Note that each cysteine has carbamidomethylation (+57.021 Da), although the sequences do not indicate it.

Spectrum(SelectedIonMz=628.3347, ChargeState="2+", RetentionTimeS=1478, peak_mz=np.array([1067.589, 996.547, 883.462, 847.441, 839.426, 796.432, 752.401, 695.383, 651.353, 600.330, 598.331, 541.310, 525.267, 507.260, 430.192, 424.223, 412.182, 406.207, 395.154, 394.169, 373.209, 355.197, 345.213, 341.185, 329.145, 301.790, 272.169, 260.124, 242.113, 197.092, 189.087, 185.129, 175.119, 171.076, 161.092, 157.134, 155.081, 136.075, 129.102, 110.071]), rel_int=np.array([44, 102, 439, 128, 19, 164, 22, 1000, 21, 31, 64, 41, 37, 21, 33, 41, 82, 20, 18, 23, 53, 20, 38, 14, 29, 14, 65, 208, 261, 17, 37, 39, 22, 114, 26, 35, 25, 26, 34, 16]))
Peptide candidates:
1. TSALSTPGPATPR [0.99]
Modified residues: none
Formula: C53H90N16O19
Precursor error: -1.6 ppm
Explained intensity: 81%
Bond coverage: 10 of 12
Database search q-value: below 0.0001
Protein match: DNA 3'-5' helicase (SMACR_02205, A0A8S8ZUZ4)
Protein positions: 21-33
Fragment assignments: y1 175.119, y2 272.169, y5 541.310, y6 598.331, y7 695.383, y8 796.432, y10 996.547, y11 1067.589, b2 189.087, b3 260.124, b4 373.209, b10 883.462, b2-H2O 171.076, b3-H2O 242.113, b4-H2O 355.197, a2 161.092, a4 345.213, int PG 155.081, int AL-CO 157.134, int AL 185.129

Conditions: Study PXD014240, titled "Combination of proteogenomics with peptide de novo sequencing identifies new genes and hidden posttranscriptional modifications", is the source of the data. The sample comes from Sordaria macrospora. Conditions of this sample: strain: R19027 (wild type); genotype: wild type; genome: PRJNA391581; material: mycelium; time: 7 days; medium: BMM liquid medium; method: trypsin digestion, pH 8. Digestion: trypsin.